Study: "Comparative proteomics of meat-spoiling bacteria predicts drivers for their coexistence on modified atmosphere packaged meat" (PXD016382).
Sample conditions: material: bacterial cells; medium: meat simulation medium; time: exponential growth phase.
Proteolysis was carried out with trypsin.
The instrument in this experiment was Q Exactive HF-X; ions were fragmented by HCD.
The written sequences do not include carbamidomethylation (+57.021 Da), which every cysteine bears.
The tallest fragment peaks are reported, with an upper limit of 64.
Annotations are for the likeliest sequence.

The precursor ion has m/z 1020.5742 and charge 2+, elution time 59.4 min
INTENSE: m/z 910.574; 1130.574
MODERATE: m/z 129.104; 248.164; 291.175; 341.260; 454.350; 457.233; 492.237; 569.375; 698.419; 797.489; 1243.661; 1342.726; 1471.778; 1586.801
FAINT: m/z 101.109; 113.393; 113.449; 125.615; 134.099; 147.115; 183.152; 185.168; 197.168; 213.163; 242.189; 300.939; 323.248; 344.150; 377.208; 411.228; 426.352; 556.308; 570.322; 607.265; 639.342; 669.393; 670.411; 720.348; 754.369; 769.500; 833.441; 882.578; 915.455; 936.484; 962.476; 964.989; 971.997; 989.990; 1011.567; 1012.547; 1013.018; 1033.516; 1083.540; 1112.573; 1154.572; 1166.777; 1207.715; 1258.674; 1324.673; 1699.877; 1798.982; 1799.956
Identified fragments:
m/z 147.115: y1
m/z 248.164: y2
m/z 377.208: y3
m/z 492.237: y4
m/z 607.265: y5
m/z 720.348: y6
m/z 833.441: y7
m/z 962.476: y8
m/z 1033.516: y9
m/z 1130.574: y10
m/z 1243.661: y11
m/z 1342.726: y12
m/z 1471.778: y13
m/z 1586.801: y14
m/z 1699.877: y15
m/z 242.189: b2
m/z 341.260: b3
m/z 454.350: b4
m/z 569.375: b5
m/z 698.419: b6
m/z 797.489: b7
m/z 910.574: b8
m/z 1207.715: b11
m/z 129.104: y1-H2O
m/z 1112.573: y10-H2O
m/z 323.248: b3-H2O
m/z 101.109: a1
m/z 426.352: a4
m/z 882.578: a8
m/z 1011.567: precursor-H2O^2+
m/z 185.168: internal LV-CO
m/z 213.163: internal LV
m/z 344.150: internal DEV
m/z 411.228: internal IPAE
m/z 457.233: internal VIDE
m/z 639.342: internal PAELLD
Interpretation: KLVIDEVIPAELLDDETK
Confidence: confident
Molecular formula: C91H154N20O32
Error: +14.7 ppm
Explained intensity: 77%
Cleavages seen: 16 of 17
Species: Brochothrix thermosphacta